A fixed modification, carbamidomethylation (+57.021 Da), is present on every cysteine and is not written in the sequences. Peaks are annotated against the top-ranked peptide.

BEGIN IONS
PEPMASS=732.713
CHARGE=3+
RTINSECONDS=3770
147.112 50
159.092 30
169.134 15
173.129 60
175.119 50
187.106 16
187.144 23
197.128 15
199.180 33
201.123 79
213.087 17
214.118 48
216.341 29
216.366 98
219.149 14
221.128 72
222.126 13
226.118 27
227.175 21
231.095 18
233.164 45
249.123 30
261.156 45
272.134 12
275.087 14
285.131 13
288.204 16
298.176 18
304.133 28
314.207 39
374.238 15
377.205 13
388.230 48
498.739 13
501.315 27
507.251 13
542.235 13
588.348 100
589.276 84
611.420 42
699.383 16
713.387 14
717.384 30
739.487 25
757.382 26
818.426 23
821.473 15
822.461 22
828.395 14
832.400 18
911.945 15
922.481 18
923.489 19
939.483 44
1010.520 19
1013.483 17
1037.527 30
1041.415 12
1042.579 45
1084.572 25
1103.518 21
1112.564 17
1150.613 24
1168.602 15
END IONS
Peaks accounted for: 201.123 = b2 | 173.129 = a2 | 147.112 = y1 | 261.156 = y2 | 757.382 = b7 | 1084.572 = y9 | 1112.564 = b10 | 374.238 = y3 | 911.945 = b16^2+ | 498.739 = b9-NH3^2+ | 507.251 = b9^2+
Peptide matches:
1. SLREAAEQQVTHLTEELNK (strong)
Modifications: none | Formula: C92H154N28O34 | Backbone bonds with an ion: 7 of 18 | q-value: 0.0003 | Protein: Early endosome antigen 1 (EEA1, A0AAA9T7M1) | Position in protein: 239-257 | Observed mass: 2195.117 Da

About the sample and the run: The sample material stems from Bos taurus. Enzymatic digestion was performed using trypsin. Acquisition details: instrument Q Exactive HF, fragmentation HCD.